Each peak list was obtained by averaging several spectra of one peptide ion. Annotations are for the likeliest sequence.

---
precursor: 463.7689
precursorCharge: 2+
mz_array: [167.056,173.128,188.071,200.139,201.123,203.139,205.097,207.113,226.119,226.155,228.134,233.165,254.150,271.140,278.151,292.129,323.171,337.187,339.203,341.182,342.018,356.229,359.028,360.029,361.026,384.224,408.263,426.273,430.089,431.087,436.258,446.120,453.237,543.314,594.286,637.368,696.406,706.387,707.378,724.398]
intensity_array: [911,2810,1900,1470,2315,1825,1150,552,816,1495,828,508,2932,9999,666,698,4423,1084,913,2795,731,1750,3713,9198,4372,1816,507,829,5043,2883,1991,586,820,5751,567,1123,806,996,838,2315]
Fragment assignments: 203.139: y2, 543.314: y6, 271.140: b3, 384.224: b4, 637.368: b7, 724.398: b8, 706.387: b8-H2O, 707.378: b8-NH3, 356.229: a4, 696.406: a8, 254.150: int PGV, 341.182: int PGVS
First choice: GVNLPGVSIA
Confidence in the match: probable
Modified residues: none; Chemical formula: C41H71N11O13; Bonds covered: 4 of 9; Protein match: Pyruvate kinase I (pykF, P0AD61); Position in protein: 157-166; Organism: Escherichia coli; Order not shown by the fragments: G1-N3, P5-V7, I9-A10

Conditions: The sample was sourced from Escherichia coli. The spectra were recorded with HCD fragmentation.